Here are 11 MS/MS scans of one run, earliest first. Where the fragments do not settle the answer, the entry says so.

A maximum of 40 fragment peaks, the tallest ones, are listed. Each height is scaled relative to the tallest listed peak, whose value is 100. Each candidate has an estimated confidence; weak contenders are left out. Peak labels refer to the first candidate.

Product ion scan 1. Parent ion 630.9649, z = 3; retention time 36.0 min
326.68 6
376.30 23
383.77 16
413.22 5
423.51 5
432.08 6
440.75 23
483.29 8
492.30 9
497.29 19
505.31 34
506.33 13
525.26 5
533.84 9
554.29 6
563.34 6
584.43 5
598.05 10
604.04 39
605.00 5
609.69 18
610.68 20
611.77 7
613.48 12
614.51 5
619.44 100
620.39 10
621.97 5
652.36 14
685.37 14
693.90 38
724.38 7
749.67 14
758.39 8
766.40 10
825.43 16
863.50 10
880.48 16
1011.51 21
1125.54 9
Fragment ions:
b9^2 693.90
y2 505.31
y5^2 440.75
y1 376.30
b6 1011.51
b6-H2O^2 497.29
y4^2 383.77
b5 825.43
y5 880.48
y3 652.36
y4 766.40
b7 1125.54
y6^2 533.84
b10^2 758.39
b4 724.38
y3^2 326.68
b7^2 563.34
b7-H2O^2 554.29
y7^2 584.43
b5^2 413.22
ID: (tmt)-AMEM(diox)TWNNM(ox)EK(tmt)
Probability: 0.55
Next best: (tmt)-AM(diox)EMTWNNM(ox)EK(tmt) (prob. 0.30)
Neutral mass: 1889.873 Da

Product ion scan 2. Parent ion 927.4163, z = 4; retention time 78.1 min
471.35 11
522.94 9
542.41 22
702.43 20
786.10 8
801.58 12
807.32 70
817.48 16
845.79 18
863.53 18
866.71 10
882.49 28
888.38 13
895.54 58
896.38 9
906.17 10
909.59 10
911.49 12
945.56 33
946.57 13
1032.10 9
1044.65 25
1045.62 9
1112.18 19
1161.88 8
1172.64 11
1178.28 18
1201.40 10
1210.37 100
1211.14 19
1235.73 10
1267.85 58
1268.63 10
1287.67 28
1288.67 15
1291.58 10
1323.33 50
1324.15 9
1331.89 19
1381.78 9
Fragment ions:
y19^2 1210.37
y19^3 807.32
y20^2 1267.85
b6 945.56
b9 1287.67
b7 1044.65
b3 542.41
b4 702.43
y21^2 1331.89
y17^2 1112.18
b5 817.48
b9 iso1 1288.67
b6 iso1 946.57
y21^3 888.38
b8 1172.64
b2 471.35
y13^2 866.71
b7 iso1 1045.62
b7^2 522.94
y16^2 1032.10
y18^2 1161.88
ID: (tmt)-QLAC(cam)DQVQDPVC(cam)DTDHM(ox)EHNNLC(cam)TLYQR via the M+1 peak
Probability: 0.85
Bond coverage: 12 of 27
Neutral mass: 3705.636 Da (M+1 peak)

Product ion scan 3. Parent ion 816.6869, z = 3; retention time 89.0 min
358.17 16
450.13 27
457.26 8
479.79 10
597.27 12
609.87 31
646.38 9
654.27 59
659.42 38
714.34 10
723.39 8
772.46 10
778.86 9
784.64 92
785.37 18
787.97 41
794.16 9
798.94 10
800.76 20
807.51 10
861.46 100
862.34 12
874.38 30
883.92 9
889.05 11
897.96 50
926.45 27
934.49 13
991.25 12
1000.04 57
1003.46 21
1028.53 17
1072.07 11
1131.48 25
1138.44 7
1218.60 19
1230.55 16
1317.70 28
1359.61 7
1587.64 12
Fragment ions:
b7 861.46
y7 654.27
b17^2 1000.04
b15^2 897.96
b13^2 787.97
b11^2 659.42
b10^2 609.87
y9 874.38
b11 1317.70
b16^2 926.45
y5 450.13
y11 1131.48
y10 1003.46
b10 1218.60
b18^2 1028.53
b1 358.17
y12 1230.55
y6 597.27
y15 1587.64
b17-H2O^2 991.25
b7 iso1 862.34
b19^2 1072.07
b15-H2O^2 889.05
b12-H2O^2 714.34
b14-H2O^2 807.51
b8^2 479.79
b5 646.38
b13-H2O^2 778.86
b12^2 723.39
y13 1359.61
ID: (tmt)-QGSGSSQPMEVQEGYGFGSGDD
Probability: 0.99
Precursor error: +0.1 ppm
Bond coverage: 14 of 21
Neutral mass: 2447.039 Da

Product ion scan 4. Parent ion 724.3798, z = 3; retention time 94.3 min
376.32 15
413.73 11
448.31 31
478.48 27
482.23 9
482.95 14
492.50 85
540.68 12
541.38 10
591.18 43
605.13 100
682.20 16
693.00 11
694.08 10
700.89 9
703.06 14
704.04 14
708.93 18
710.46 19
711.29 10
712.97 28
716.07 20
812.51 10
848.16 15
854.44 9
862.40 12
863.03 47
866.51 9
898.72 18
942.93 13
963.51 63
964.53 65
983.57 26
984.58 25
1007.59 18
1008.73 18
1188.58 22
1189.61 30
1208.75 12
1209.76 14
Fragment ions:
b9^2 605.13
b7^2 492.50
y8 963.51
y3 448.31
b7 983.57
y10 1188.58
y12^2 716.07
y5 710.46
b11^2 682.20
b15^2 942.93
b9 1208.75
b14^2 862.40
y5 iso1 711.29
y8^2 482.23
b6 854.44
y7 866.51
ID: (tmt)-NRPSGLEPQPGVFDC(cam)LR
Probability: 0.99
Precursor error: +0.9 ppm
Bond coverage: 9 of 16
Neutral mass: 2170.118 Da

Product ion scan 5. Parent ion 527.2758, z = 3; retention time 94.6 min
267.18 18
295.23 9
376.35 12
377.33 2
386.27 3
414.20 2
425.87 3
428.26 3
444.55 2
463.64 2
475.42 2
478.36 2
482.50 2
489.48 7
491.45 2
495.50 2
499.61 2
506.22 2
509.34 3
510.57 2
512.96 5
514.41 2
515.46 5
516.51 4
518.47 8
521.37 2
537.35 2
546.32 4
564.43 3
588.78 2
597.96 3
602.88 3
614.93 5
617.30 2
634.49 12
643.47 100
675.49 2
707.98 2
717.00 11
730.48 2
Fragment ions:
y9^2 643.47
a2 267.18
y1 376.35
y9-H2O^2 634.49
y10^2 717.00
b2 295.23
y2 489.48
y8^2 614.93
b9^2 546.32
b10^2 602.88
y3 675.49
y1 iso1 377.33
ID: FFGTEDHAWIK(tmt)
Probability: 0.99
Precursor error: +1.4 ppm
Bond coverage: 6 of 10
Neutral mass: 1578.806 Da

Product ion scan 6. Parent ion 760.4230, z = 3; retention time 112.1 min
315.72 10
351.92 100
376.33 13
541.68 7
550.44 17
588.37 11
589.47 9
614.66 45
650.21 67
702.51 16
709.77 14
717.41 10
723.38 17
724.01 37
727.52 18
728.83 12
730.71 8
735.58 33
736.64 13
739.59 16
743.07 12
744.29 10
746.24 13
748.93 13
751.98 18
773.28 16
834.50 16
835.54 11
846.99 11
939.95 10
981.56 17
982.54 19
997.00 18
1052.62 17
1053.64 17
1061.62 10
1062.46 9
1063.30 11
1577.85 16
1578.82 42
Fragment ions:
b2^2 351.92
b8^2 650.21
b7^2 614.66
y6 735.58
b14^2 997.00
y9 1052.62
y8 981.56
b9^2 723.38
b6^2 550.44
y7 834.50
b10^2 773.28
b2 702.51
y14 1577.85
y6 iso1 736.64
y5 588.37
y7 iso1 835.54
y6-H2O 717.41
ID: (tmt)-K(tmt)DPATQQAFVFGQN(deam)LR
Probability: 0.50
Next best: (tmt)-K(tmt)DPATQQAFVFGQ(deam)NLR (prob. 0.45)
Neutral mass: 2278.247 Da

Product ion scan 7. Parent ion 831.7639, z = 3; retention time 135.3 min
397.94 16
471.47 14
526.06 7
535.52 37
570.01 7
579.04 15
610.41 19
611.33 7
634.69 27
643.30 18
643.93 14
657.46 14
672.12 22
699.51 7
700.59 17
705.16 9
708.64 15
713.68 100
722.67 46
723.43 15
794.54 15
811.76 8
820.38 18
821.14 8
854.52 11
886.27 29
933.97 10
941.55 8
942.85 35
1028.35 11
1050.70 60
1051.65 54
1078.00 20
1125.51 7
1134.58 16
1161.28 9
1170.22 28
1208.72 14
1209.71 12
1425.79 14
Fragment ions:
y11 1050.70
b11^2 722.67
b7^2 535.52
b15^2 942.85
b14^2 886.27
b10^2 672.12
b19^2 1078.00
y7 610.41
b9^2 643.30
b13^2 820.38
b20^2 1134.58
b5^2 397.94
b5 794.54
b8^2 579.04
y13 1208.72
b4 657.46
b6^2 471.47
b11-H2O 1425.79
y13 iso1 1209.71
y9 854.52
b18^2 1028.35
b6 941.55
y7 iso1 611.33
y11^2 526.06
b8-H2O^2 570.01
ID: (tmt)-ELANHFQSEGTPVMIGGGVLAH
Probability: 0.99
Precursor error: +0.6 ppm
Bond coverage: 14 of 21
Neutral mass: 2492.270 Da

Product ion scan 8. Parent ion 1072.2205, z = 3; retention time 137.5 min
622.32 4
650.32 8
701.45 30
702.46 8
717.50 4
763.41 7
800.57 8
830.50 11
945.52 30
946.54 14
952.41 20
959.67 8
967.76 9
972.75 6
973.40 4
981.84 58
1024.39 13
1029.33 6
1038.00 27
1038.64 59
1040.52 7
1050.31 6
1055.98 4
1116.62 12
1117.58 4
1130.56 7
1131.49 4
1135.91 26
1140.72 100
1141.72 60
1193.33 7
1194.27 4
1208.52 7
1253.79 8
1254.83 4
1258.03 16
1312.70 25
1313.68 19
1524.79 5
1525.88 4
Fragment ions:
y8 1140.72
y8 iso1 1141.72
b16^2 981.84
y4 701.45
b6 945.52
b17^2 1038.00
y19^2 1135.91
b10 1312.70
y15^2 952.41
b21^2 1258.03
b6 iso1 946.54
b8 1116.62
b5 830.50
y5 800.57
y4 iso1 702.46
y9 1253.79
y20^2 1193.33
y17^2 1050.31
b12 1524.79
b8 iso1 1117.58
y9 iso1 1254.83
b4 717.50
b12 iso1 1525.88
ID: (tmt)-ETEQIN(deam)GNPVPDENGHIPGWVPVEK(tmt)
Probability: 0.85
Precursor error: +1.5 ppm
Bond coverage: 10 of 24
Neutral mass: 3213.640 Da

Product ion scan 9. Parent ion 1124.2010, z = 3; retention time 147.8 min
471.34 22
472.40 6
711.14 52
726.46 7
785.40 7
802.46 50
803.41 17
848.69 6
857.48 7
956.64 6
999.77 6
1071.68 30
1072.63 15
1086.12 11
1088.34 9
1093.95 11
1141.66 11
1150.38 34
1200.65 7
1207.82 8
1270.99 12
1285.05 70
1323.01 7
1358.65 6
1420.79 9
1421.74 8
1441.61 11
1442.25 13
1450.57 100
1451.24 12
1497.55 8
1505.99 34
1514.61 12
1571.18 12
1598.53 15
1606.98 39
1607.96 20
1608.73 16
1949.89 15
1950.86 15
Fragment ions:
y24^2 1450.57
b19^2 1285.05
b13^2 802.46
y25-H2O^2 1505.99
y18^2 1150.38
b8 1071.68
b2 471.34
b25^2 1598.53
b16 iso1 1950.86
b16 1949.89
b8 iso1 1072.63
y25^2 or b12-H2O 1514.61
y17^2 1086.12
y24-H2O^2 1441.61
y18-H2O^2 1141.66
y19^2 1207.82
b6 857.48
y21^2 1323.01
b5 726.46
b9 1200.65
y7-H2O 785.40
y22^2 1358.65
b7 956.64
y15^2 999.77
b2 iso1 472.40
ID: (tmt)-LQPSAMVDEATC(cam)AAC(cam)DFNK(tmt)PGAN(deam)C(cam)QR
Probability: 0.45
Next best: (tmt)-LQPSAMVDEATC(cam)AAC(cam)DFN(deam)K(tmt)PGANC(cam)QR (prob. 0.20); (tmt)-LQPSAMVDEATC(cam)AAC(cam)DFNK(tmt)PGANC(cam)Q(deam)R (prob. 0.15); (tmt)-LQPSAMVDEATC(cam)AAC(cam)DFNK(tmt)PGANC(cam)QR via the M+1 peak (prob. 0.05)
Neutral mass: 3369.581 Da

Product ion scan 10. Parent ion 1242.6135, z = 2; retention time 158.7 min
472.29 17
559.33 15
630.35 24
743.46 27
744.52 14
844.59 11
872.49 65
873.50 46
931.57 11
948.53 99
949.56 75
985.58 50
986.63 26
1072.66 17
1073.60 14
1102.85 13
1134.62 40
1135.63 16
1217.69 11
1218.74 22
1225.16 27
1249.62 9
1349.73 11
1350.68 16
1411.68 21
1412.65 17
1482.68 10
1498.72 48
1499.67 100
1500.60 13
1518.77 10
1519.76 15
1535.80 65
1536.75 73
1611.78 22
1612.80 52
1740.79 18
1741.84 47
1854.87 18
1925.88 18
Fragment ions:
y12 1499.67
y7 948.53
y7 iso1 949.56
b13 1536.75
b7 872.49
y13 1612.80
b8 985.58
y14 1741.84
b7 iso1 873.50
y9 1134.62
b6 743.46
b8 iso1 986.63
b5 630.35
b10-NH3 1218.74
y16 1925.88
y15 1854.87
b3 472.29
b9 1072.66
y11 1412.65
b11 1350.68
y9 iso1 1135.63
b4 559.33
b13-NH3 1519.76
b9 iso1 1073.60
b6 iso1 744.52
y12 iso1 1500.60
b10-H2O 1217.69
a7 844.59
b13-H2O 1518.77
y12-NH3 1482.68
y10 1249.62
ID: (tmt)-NGASALEISYN(deam)GEPQSWFQR
Probability: 0.85
Precursor error: +8.2 ppm
Bond coverage: 10 of 19
Neutral mass: 2483.212 Da

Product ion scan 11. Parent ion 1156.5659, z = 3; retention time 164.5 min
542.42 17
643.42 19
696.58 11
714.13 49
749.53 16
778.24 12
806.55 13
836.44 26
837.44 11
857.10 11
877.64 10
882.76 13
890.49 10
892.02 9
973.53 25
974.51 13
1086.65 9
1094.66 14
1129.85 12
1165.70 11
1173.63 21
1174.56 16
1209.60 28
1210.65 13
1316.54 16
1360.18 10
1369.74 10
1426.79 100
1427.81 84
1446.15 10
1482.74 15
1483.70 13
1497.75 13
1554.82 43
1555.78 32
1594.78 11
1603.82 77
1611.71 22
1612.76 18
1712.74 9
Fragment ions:
y14 1426.79
y14 iso1 1427.81
y14^2 714.13
y16 1554.82
y16 iso1 1555.78
b9 1209.60
y8 836.44
y9 973.53
b12 1611.71
y11 1173.63
b4 643.42
b12 iso1 1612.76
b3 542.42
b23^2 1316.54
y11 iso1 1174.56
y15^2 or y7 749.53
b11 1482.74
b8 1094.66
b11 iso1 1483.70
y9 iso1 974.51
y15 1497.75
b9 iso1 1210.65
b12^2 806.55
y22^2 1129.85
y16^2 778.24
y8 iso1 837.44
b13^2 857.10
b26^2 1446.15
b6 890.49
y10 1086.65
b13 1712.74
ID: (tmt)-QALTSC(cam)GFDC(cam)LETSIGAPGVSIHSATSLDSR via the M+1 peak
Probability: 0.99
Bond coverage: 16 of 30
Neutral mass: 3466.676 Da (M+1 peak)

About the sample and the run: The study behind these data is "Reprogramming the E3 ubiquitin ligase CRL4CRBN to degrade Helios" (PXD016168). The sample was sourced from Homo sapiens. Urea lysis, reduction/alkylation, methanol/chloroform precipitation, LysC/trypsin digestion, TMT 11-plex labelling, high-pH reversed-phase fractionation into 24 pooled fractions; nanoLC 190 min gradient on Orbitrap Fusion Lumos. Protease: trypsin. Acquisition: CID on Orbitrap Fusion Lumos. The fragment scans are low resolution (about ±0.5 m/z).